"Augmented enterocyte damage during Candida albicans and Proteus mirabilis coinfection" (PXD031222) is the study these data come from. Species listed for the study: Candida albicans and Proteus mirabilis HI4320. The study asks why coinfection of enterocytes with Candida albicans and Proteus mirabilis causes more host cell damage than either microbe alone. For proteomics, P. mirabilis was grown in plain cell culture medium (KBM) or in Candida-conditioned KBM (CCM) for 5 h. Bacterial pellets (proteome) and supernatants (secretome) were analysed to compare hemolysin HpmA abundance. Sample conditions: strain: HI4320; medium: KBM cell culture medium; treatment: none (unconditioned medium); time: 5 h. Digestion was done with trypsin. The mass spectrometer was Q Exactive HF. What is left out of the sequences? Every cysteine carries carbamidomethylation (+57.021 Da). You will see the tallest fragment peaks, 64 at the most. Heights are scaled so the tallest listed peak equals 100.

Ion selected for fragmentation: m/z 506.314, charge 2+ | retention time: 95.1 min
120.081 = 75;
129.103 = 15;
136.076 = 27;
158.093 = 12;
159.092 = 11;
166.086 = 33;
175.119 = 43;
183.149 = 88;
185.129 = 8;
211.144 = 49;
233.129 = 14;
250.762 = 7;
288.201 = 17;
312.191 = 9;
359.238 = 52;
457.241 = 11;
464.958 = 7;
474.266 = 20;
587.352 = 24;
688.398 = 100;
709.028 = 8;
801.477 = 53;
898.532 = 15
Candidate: LPLTIDALR (99%)
Calculated monoisotopic mass: 1010.6124 Da; Backbone bonds with an ion: 8 of 8; Neutral mass: 1010.613 Da; Stretches of unproven order: none
Annotation:
m/z 688.398: y6
m/z 183.149: a2
m/z 801.477: y7
m/z 359.238: y3
m/z 211.144: b2
m/z 175.119: y1
m/z 587.352: y5
m/z 474.266: y4
m/z 288.201: y2
m/z 898.532: y8
m/z 158.093: y1-NH3
m/z 457.241: y4-NH3
m/z 312.191: int. PLT
m/z 185.129: int. AL